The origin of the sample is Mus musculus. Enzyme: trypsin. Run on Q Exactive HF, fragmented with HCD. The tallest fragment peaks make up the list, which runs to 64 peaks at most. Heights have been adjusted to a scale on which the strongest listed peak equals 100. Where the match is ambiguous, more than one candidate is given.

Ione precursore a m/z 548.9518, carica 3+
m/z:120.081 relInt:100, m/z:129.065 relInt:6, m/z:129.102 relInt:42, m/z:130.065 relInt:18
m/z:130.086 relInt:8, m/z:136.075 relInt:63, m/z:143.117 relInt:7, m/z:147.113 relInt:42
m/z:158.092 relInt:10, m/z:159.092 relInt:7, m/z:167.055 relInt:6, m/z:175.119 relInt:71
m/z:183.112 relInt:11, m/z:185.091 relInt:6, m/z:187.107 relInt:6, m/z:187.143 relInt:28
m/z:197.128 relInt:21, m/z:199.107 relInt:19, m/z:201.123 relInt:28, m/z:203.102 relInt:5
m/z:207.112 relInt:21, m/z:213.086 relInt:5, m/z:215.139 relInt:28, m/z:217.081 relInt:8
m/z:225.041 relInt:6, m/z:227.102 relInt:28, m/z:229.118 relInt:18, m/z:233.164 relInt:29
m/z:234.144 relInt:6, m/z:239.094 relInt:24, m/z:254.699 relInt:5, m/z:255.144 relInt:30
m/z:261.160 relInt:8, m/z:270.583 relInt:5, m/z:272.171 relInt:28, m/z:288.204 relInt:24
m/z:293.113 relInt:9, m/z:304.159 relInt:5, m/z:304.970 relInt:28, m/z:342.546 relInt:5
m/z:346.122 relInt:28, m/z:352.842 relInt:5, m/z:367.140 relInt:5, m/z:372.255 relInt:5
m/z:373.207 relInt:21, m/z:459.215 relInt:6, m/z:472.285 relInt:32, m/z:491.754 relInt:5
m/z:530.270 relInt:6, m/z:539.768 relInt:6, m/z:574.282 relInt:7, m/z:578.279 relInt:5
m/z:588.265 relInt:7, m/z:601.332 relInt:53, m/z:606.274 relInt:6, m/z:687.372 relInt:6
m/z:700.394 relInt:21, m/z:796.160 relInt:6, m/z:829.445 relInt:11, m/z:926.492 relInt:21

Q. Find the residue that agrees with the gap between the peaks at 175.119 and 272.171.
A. Peak-to-peak difference 97.052; matches proline (P), residue mass 97.053.

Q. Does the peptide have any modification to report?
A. No modification to report.

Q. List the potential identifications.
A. IFTEDLPEVESLPR
Reliability: 0.99

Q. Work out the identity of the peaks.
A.
- Imm-F, 120.081
- y1-NH3, 158.092
- y1, 175.119
- a2, 233.164
- y2-NH3, 255.144
- b2, 261.160
- y2, 272.171
- internal TED, 346.122
- y4, 472.285
- a5, 578.279
- b5-H2O, 588.265
- y5, 601.332
- b5, 606.274
- y6, 700.394
- y7, 829.445
- y8, 926.492